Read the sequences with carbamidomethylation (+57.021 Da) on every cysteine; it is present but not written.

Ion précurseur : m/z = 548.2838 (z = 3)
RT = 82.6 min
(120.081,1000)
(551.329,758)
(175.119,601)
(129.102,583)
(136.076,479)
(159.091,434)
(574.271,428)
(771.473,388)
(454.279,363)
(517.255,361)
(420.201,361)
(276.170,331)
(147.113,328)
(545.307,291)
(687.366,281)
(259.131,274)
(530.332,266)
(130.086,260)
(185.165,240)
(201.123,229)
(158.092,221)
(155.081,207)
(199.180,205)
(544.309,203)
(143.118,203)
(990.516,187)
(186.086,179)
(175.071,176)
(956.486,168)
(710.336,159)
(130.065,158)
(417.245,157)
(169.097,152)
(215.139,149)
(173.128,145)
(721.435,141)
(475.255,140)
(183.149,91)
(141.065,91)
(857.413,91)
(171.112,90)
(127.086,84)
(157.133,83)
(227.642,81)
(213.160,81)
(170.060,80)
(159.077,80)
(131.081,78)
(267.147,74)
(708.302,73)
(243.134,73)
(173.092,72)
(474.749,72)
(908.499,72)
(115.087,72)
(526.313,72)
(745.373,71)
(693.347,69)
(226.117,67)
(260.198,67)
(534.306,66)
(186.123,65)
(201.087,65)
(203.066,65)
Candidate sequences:
  DSSLIHGFVLGPGMGR (99%)
Elemental formula: C72H115N21O21S; Precursor error: -0.1 ppm; Matched intensity: 32%; Bond coverage: 8 of 15
Ion assignments:
120.081,immonium F
175.119,y1
574.271,y6
517.255,y5
420.201,y4
687.366,y7
259.131,y5++
158.092,y1-NH3
990.516,y10
175.071,a2
956.486,b9
857.413,b8
203.066,b2

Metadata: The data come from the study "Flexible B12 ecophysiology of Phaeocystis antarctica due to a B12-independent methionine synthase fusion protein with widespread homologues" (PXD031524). Sample origin: Phaeocystis antarctica. The study examines how the Antarctic haptophyte Phaeocystis antarctica responds to a matrix of iron and vitamin B12 conditions, testing whether it requires B12. Cultures were analysed by label-free shotgun proteomics with proteogenomics, which detected a B12-independent methionine synthase fusion protein (MetE-fusion). Cleaved with trypsin. Acquisition was done on Q Exactive.